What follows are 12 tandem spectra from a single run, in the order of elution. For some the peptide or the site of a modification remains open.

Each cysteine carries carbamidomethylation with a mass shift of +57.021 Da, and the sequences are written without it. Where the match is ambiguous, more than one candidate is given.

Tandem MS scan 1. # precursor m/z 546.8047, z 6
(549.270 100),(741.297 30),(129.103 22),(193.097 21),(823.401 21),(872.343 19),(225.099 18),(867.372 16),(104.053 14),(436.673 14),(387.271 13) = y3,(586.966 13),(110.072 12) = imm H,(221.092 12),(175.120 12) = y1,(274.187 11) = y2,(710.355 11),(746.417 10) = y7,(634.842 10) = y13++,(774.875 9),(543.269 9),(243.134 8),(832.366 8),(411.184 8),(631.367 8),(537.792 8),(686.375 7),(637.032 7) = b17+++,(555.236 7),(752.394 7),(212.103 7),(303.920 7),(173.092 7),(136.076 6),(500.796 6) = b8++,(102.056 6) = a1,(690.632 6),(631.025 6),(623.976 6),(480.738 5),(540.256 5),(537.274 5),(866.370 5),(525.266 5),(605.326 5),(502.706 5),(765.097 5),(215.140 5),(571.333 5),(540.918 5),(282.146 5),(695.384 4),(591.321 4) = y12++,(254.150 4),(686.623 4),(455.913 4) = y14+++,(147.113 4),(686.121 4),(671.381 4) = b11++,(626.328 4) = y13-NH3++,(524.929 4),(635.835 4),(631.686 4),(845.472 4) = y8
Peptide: ERKPVRPHIVEKPTPSGPSGAAHVSGSQIVR selected as M+2
ID confidence: probable
Calculated mass: 3272.7854 Da; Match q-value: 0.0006

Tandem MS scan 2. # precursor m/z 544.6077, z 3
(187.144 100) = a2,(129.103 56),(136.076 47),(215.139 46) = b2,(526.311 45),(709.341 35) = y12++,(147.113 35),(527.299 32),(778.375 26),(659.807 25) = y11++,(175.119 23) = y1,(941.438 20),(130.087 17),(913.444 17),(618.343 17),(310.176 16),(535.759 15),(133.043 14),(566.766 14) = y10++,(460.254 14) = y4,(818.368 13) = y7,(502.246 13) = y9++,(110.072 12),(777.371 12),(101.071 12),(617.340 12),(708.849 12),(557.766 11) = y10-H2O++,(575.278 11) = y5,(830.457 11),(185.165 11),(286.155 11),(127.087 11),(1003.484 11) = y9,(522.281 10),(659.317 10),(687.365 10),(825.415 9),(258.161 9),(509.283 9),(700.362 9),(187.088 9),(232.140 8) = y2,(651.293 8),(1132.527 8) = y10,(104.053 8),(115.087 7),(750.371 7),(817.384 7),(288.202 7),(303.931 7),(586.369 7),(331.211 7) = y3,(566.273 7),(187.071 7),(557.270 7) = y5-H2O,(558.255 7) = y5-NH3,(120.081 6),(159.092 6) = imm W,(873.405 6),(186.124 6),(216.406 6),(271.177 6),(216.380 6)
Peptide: TIVWEGKNEN[+0.9840]EVGR
ID confidence: probable
Calculated mass: 1630.7951 Da; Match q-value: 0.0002

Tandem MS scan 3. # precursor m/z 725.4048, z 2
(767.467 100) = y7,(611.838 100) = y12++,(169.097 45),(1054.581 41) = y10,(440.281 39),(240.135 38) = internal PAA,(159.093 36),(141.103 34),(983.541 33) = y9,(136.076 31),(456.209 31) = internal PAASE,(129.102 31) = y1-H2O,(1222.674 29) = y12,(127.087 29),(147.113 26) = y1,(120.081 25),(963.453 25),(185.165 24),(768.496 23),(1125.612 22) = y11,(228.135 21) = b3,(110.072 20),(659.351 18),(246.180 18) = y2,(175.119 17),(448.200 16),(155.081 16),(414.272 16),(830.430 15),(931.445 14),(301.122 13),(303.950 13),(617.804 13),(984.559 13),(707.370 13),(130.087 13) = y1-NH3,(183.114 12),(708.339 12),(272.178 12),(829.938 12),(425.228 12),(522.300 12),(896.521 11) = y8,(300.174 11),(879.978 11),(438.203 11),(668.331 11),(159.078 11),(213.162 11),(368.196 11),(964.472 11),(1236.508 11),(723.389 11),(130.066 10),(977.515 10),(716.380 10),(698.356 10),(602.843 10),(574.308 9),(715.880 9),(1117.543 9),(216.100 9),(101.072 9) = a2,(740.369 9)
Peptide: GAVPAASEPPVLDVK
ID confidence: confident
Calculated mass: 1448.7875 Da; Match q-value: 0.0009

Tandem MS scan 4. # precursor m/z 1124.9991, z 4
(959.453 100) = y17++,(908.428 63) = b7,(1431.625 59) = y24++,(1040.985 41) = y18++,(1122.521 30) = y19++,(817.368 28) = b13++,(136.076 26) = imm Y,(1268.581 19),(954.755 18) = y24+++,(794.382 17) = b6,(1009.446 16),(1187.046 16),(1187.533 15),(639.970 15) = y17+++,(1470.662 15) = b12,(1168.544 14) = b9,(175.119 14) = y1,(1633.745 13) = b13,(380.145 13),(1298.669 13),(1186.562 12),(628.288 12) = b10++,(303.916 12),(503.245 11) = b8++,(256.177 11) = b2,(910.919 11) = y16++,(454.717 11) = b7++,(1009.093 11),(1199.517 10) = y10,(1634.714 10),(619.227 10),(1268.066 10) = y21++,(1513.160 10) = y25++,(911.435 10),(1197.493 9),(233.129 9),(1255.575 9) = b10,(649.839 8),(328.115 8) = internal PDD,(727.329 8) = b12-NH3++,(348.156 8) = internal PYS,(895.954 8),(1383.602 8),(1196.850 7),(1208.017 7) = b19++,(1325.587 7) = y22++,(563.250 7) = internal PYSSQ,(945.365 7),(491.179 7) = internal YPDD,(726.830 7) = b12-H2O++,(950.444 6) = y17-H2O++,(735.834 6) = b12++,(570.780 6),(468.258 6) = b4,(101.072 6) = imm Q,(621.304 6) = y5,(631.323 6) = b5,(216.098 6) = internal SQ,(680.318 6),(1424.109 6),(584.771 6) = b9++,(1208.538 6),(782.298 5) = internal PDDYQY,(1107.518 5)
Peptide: RVPDYYNPYSSQYPDDYQYYPPGVRPDSICSMPAYDR selected as M+2
ID confidence: confident
Calculated mass: 4493.9634 Da; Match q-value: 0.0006

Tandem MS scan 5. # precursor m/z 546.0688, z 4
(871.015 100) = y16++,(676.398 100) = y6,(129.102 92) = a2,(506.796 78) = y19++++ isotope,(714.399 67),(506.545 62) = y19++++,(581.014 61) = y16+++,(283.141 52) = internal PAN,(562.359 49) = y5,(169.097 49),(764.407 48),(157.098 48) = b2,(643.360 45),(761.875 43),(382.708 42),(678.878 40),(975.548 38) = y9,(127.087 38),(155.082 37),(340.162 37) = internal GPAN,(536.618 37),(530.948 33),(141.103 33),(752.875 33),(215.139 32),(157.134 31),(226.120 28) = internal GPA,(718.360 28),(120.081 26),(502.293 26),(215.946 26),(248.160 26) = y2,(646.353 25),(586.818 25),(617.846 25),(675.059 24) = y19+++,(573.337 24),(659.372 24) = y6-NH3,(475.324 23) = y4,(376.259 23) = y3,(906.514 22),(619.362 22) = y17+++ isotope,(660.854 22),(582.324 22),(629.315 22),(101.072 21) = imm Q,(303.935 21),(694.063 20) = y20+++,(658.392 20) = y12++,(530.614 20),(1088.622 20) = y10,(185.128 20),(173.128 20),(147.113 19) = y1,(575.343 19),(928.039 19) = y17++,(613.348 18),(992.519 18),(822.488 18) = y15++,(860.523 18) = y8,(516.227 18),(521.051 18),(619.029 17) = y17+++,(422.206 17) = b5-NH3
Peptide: VGPANPSLQKVLDALNSVKTK selected as M+2
ID confidence: confident
Calculated mass: 2178.2372 Da; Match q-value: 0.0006

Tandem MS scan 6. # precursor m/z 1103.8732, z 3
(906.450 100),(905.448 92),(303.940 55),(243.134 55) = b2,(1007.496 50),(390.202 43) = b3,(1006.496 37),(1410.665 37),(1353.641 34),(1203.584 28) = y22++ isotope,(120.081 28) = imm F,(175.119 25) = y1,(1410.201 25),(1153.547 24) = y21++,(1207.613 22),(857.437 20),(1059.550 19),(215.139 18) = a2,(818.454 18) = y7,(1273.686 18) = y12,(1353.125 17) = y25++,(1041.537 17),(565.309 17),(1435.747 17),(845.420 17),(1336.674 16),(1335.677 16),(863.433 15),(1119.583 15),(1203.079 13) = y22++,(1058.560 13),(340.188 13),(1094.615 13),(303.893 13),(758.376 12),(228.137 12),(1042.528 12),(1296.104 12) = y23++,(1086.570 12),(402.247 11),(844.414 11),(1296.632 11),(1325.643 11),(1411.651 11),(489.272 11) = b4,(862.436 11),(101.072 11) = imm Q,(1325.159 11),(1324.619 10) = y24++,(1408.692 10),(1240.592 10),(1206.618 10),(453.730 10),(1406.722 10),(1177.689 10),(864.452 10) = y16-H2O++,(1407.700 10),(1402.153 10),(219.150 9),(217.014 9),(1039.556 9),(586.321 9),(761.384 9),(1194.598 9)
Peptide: LEFVNGGWVMNDEAATHYGAIVDQMTLGLR selected as M+2
ID confidence: possible
Alternative assignments: LEFVN[+0.9840]GGWVMNDEAATHYGAIVDQMTLGLR selected as M+1 [possible]
The 1 Da shift has two readings: isotope or deamidation.

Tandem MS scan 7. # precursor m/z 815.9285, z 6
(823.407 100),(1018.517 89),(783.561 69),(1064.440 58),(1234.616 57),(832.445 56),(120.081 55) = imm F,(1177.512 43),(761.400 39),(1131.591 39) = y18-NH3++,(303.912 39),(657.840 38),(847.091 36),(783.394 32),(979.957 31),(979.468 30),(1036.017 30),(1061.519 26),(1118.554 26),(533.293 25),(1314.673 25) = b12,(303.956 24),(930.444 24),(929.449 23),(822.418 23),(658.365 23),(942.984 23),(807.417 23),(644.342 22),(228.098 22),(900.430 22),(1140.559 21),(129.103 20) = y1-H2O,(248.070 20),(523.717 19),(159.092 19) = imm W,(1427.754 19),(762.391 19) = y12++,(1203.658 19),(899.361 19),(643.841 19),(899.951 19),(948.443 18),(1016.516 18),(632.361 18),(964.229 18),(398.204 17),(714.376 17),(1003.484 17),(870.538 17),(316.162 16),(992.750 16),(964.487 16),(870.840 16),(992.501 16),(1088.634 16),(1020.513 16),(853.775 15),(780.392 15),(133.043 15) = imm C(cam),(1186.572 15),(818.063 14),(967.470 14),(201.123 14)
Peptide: MFQAPDLALVVEFILMFYKEKPIDWLLDHILWVKVCN[+0.9840]PEK selected as M+1
ID confidence: unlikely
Alternative assignments: MFQAPDLALVVEFILMFYKEKPIDWLLDHILWVKVCNPEK selected as M+2 [unlikely]; ILTHFYQGVVQQFLVLLTTSSDESLQFLSFRLDFNEHYKAR [unlikely]

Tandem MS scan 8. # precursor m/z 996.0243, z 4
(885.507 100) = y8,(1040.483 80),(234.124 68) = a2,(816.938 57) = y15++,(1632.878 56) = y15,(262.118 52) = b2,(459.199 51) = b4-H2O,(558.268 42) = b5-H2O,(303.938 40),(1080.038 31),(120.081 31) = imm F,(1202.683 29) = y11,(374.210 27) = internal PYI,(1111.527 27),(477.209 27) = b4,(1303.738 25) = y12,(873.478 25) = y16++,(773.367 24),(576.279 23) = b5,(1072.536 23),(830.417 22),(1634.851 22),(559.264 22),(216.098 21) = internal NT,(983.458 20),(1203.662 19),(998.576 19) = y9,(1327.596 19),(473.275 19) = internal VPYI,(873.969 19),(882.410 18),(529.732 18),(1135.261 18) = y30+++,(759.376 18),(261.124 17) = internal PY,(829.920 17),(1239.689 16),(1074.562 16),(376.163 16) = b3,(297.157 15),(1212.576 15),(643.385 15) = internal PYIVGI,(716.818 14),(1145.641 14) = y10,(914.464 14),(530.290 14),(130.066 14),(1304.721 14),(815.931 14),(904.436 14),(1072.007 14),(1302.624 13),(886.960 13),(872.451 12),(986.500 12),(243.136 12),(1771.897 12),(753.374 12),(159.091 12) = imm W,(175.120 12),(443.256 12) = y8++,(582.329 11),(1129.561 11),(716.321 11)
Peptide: NFNTVPYIVGINKQECGWLLPTMTGFLPADVKLDK selected as M+2
ID confidence: probable
Calculated mass: 3978.0424 Da; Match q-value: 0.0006

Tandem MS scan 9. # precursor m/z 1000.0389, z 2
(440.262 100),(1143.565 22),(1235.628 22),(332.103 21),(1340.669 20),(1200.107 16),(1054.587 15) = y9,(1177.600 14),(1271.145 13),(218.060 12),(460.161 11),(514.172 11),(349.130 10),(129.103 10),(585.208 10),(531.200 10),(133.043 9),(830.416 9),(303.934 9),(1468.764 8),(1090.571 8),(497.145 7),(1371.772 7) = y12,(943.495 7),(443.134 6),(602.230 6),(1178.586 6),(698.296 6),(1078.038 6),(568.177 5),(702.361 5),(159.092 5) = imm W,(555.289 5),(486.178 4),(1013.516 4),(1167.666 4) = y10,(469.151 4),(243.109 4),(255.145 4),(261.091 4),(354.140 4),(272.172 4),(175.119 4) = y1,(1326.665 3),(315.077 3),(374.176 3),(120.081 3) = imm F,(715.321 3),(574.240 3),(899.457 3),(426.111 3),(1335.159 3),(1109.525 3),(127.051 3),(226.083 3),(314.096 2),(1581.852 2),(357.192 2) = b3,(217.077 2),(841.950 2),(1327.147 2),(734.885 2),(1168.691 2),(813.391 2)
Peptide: AVWAEAGFLPEAELLNLR
ID confidence: possible

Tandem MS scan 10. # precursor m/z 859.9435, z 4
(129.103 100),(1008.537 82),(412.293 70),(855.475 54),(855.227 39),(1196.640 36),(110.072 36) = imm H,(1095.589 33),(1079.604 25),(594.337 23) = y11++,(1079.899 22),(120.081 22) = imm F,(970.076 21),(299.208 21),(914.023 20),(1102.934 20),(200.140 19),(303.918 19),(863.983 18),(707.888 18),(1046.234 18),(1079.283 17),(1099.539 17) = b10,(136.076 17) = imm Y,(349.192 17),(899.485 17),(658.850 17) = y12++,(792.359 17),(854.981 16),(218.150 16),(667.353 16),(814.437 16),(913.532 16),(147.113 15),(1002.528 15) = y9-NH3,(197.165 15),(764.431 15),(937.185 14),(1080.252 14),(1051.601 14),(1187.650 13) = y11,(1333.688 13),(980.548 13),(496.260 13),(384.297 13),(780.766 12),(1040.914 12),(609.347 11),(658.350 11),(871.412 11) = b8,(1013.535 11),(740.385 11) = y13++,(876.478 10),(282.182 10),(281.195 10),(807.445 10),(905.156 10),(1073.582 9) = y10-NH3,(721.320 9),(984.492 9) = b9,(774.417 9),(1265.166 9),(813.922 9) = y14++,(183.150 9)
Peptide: CPAQLGMLLDLQAGELVFYEPASGTVLHIHR selected as M+1
ID confidence: possible
Alternative assignments: CPAQLGMLLDLQ[+0.9840]AGELVFYEPASGTVLHIHR [unlikely]
The 1 Da shift has two readings: isotope or deamidation.

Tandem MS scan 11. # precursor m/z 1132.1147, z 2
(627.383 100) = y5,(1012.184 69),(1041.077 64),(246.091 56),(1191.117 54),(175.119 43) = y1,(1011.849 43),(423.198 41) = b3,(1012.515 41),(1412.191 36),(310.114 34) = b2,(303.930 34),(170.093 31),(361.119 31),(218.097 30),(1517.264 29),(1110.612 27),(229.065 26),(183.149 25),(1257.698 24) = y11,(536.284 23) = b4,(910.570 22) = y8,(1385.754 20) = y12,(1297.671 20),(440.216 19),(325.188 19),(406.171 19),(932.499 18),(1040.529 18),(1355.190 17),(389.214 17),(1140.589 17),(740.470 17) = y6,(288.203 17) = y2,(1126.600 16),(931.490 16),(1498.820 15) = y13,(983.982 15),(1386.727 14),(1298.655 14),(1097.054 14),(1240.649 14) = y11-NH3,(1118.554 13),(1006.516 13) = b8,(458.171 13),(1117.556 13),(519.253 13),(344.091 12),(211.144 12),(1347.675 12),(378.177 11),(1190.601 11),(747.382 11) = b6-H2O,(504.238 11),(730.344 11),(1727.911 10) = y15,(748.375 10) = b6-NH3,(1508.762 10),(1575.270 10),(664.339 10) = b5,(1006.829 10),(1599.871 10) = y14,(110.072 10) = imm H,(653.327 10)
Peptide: [+43.0058]-HEIIQTLQMTDGLIPLEIR
ID confidence: probable
Calculated mass: 2262.2042 Da; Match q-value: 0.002

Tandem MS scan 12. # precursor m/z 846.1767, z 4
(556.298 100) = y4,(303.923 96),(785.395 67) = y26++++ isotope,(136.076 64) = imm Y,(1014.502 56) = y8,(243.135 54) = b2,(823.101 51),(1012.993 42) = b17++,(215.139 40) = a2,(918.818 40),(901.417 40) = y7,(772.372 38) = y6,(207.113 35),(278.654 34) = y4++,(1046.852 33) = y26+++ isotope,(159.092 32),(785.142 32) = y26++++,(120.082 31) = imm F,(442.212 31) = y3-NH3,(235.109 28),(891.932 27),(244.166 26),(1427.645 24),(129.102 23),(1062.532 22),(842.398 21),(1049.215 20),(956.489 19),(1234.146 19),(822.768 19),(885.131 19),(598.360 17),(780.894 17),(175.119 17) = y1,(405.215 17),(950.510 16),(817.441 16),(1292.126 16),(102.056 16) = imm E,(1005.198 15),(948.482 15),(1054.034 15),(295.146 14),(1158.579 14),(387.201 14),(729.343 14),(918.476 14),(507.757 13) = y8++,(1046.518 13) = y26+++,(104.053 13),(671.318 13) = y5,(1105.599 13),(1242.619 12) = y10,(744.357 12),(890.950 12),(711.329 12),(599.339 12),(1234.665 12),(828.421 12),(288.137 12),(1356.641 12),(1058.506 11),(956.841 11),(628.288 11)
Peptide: IEPPDTGLYYDEYLKQVIEVLETDPHFR selected as M+2
ID confidence: probable
Calculated mass: 3378.6660 Da; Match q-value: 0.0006

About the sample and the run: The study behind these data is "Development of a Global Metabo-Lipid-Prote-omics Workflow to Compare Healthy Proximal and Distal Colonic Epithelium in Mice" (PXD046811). Taxon: Mus musculus. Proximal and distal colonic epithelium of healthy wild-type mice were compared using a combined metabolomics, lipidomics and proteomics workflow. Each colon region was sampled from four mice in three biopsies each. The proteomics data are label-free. Recorded for this sample: genotype: wild type; health: healthy. Proteins were cut into peptides with trypsin. The fragmentation method was HCD, and the measurements were made on Q Exactive HF-X.